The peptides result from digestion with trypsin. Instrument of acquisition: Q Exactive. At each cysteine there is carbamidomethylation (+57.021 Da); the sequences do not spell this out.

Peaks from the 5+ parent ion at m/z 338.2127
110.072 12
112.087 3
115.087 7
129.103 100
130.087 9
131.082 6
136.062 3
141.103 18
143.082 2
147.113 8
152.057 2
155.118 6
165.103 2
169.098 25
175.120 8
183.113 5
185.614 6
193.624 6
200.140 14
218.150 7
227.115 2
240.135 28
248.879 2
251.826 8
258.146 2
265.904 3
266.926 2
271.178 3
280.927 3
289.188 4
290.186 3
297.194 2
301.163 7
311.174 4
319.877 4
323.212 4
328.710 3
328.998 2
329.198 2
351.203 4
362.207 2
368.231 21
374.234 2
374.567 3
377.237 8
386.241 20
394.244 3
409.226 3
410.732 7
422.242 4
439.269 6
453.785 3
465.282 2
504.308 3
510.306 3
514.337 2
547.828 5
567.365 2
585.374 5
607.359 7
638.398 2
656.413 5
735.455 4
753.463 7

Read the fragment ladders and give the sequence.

The precursor, m/z 338.2127 with charge state 5+, has neutral mass 1686.027 Da.

y ions: C-terminus first, starting mass water plus a proton (19.018):
y1 147.113: +128.095 = K
y2 218.150: +71.037 = A
y3 289.188: +71.038 = A
y4 386.241: +97.053 = P
y5 514.337: +128.096 = K
y6 585.374: +71.037 = A
y7 656.413: +71.039 = A
y8 753.463: +97.050 = P
Remaining mass between the last y ion and MH+: 933.57 = a gap, not read here

b ladder, read from the N-terminal end, beginning with a proton (1.007):
b2 200.140: +199.133 = a gap consistent with A + K
b3 297.194: +97.054 = P
b4 368.231: +71.037 = A
b5 439.269: +71.038 = A
b6 567.365: +128.096 = K
b8 735.455: +168.090 = a gap consistent with A + P

From b 735.455, y 753.463 and the neutral mass: 199.12 = a gap consistent with A + K

Together the steps give <199.133>PAAK<168.090><199.12>PAAKPAAK, with each open stretch written as its mass.

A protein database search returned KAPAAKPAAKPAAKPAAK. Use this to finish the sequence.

KA accounts for the 199.133 gap (calc. 199.132).
PA accounts for the 168.090 gap (calc. 168.090).
AK accounts for the 199.12 gap (calc. 199.132).
Whole peptide: calculated 1686.030 Da, measured 1686.027.

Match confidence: very high
Ions assigned:
mz,ion
129.103,y1-H2O
130.087,y1-NH3
147.113,y1
183.113,b2-NH3
193.624,y4^2
200.140,b2
218.150,y2
240.135,int(APA)
251.826,y8^3
271.178,y3-H2O
289.188,y3
297.194,b3
311.174,int(APAA)
328.710,y7^2
351.203,b4-NH3
368.231,b4
374.234,y12^3
374.567,y12^3 M+1
377.237,y8^2
386.241,y4
422.242,b5-NH3
439.269,b5
465.282,int(PAAKP)
514.337,y5
567.365,b6
585.374,y6
656.413,y7
735.455,b8
753.463,y8